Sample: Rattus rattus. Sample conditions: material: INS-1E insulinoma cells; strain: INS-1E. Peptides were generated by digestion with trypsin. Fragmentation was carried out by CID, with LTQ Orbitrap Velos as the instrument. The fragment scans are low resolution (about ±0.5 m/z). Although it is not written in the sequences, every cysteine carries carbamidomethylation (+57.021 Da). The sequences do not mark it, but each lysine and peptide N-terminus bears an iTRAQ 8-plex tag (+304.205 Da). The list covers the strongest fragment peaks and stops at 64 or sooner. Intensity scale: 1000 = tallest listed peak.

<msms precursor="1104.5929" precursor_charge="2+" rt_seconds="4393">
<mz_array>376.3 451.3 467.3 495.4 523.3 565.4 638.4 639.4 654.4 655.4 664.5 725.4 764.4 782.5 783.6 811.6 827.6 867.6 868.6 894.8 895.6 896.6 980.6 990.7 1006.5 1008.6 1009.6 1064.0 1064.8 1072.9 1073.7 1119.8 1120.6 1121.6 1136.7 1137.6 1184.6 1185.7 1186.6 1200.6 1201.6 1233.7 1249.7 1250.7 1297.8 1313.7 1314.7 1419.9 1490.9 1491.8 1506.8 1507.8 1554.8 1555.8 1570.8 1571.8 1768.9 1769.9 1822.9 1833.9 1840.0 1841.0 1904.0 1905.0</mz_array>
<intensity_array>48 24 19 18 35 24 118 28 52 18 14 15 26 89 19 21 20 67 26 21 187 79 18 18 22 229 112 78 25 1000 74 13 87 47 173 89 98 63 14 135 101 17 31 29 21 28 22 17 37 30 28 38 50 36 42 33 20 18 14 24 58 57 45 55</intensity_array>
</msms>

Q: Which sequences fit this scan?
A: AFDSGIIP(+15.99)M(+15.99)EFVNK (probable)

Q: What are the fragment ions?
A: {"376.3": "b1", "451.3": "y1", "495.4": "a2", "523.3": "b2", "565.4": "y2", "638.4": "b3", "639.4": "b3 M+1", "664.5": "y3", "725.4": "b4", "764.4": "b5-H2O", "782.5": "b5", "783.6": "b5 M+1", "811.6": "y4", "867.6": "a6", "895.6": "b6", "896.6": "b6 M+1", "1008.6": "b7", "1009.6": "b7 M+1", "1121.6": "b8", "1200.6": "y7", "1201.6": "y7 M+1", "1313.7": "y8", "1314.7": "y8 M+1", "1570.8": "y11", "1571.8": "y11 M+1"}

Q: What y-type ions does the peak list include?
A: y1, y2, y3, y4, y7, y8 and y11.

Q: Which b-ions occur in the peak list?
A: b1, b2, b3, b4, b5, b6, b7 and b8.